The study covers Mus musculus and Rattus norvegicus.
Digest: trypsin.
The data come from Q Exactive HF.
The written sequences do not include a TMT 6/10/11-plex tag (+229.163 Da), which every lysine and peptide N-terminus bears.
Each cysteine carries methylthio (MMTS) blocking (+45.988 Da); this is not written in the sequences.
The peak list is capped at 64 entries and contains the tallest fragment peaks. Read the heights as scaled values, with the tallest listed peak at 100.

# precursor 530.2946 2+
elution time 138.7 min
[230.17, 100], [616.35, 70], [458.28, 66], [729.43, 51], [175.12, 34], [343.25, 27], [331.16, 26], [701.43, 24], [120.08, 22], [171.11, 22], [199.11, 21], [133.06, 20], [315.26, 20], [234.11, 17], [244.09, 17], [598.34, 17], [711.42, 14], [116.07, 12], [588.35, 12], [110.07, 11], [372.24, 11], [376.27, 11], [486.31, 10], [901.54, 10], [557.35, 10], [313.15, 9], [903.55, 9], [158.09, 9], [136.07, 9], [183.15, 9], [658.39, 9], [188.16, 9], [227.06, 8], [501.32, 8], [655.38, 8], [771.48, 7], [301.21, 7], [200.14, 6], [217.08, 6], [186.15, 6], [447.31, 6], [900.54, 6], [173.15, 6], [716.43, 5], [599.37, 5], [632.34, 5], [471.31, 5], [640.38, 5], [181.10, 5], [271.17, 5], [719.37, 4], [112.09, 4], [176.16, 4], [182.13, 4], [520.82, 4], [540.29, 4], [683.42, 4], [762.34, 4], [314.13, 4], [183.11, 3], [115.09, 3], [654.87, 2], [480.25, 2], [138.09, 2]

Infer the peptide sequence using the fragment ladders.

Taking the precursor at m/z 530.2946 with its charge of 2+, we get a neutral mass of 1058.575 Da.

y series (read from the C-terminus; start 19.018, water plus a proton):
y1 133.06: +114.04 = N
y2 234.11: +101.05 = T
y3 331.16: +97.05 = P
Last y ion to MH+: 728.42 = a gap (residues unknown)

We read the b series from the N-terminus, starting from a proton (1.007):
b1 343.25: +342.24 = L/I with the terminal +229.16
b2 458.28: +115.03 = D
b4 616.35: +158.07 = possibly A + S, or G + T
b5 729.43: +113.08 = L/I
Last b ion to MH+ minus water: 312.14 = a gap (residues unknown)

From these steps alone: LD[158.07 Da]LPTN. L is written for L/I.

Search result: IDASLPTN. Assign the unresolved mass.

158.07 = AS (calculated 158.069)
Whole peptide: calculated 1058.581 Da, measured 1058.575.

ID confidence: near certain, 99%
Ions assigned: whole tag at 230.17, b4 at 616.35, b2 at 458.28, b5 at 729.43, b1 at 343.25, y3 at 331.16, a5 at 701.43, internal PT-CO at 171.11, internal PT at 199.11, y1 at 133.06, a1 at 315.26, y2 at 234.11, b4-H2O at 598.34, b5-H2O at 711.42, a4 at 588.35, y3-H2O at 313.15, a3 at 501.32, y2-NH3 at 217.08, internal PT-H2O at 181.10, y3-NH3 at 314.13